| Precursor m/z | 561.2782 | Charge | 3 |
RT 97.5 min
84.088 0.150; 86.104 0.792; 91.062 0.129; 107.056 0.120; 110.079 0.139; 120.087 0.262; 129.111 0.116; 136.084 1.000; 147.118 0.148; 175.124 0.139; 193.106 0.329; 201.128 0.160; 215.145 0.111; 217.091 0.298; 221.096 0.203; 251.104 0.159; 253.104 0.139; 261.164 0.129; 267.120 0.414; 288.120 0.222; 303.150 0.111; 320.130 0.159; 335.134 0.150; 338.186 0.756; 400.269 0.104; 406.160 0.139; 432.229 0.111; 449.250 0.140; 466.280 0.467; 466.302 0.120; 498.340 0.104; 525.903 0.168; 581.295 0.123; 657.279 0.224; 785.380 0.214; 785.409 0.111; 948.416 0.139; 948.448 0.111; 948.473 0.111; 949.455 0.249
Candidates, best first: {"KIGYTDALYGFDYR": 0.60}
Precursor neutral mass: 1680.813 Da
Assignments:
338.186,y2
657.279,y5
175.124,y1
129.111,Imm-R

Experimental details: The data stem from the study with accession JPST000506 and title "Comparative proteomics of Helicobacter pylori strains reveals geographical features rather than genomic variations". Conditions of this sample: organism: Helicobacter pylori. Proteolysis was carried out with trypsin.